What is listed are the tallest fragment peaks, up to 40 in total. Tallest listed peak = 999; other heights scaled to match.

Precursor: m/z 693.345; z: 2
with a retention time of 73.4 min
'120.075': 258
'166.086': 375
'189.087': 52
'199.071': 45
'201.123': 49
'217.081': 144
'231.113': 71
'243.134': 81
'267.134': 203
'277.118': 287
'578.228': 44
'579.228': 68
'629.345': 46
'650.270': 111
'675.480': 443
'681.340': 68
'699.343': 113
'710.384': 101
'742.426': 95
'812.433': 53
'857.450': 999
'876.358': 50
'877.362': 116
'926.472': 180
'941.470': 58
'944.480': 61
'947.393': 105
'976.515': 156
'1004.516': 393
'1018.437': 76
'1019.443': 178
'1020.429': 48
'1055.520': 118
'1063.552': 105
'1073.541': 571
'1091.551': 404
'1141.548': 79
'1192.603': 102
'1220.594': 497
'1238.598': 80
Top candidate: FPIRDLDFSEF
Match confidence: secure
Also possible: -
Formula: C66H92N14O19
Calculated mass: 1384.6663 Da
Cleavages seen: 8 of 10
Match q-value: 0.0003
Protein match: Ubiquitin carboxyl-terminal hydrolase 11 (USP11, P51784)
Neutral mass: 1384.675 Da
Order not fixed by the main ion series: I3-D5
Identified fragments:
166.086	y1
1141.548	y9
1238.598	y10
629.345	b5
742.426	b6
857.450	b7
1004.516	b8
1091.551	b9
1220.594	b10
277.118	y2-H2O
1073.541	b9-H2O
1063.552	a9
1192.603	a10
189.087	internal SE-CO
199.071	internal SE-H2O
217.081	internal SE
710.384	internal PIRDLD

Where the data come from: Organism: Homo sapiens. Recorded for this sample: strain: C1R.B*35:01; material: B-lymphoblastoid cells; genotype: transfected with HLA-B*35:01; treatment: uninfected; extract: HLA class I peptides immunopurified with W6/32 antibody; fraction: pool 1. Enzyme field: none; sample not digested. Mass spectrometer used: Q Exactive.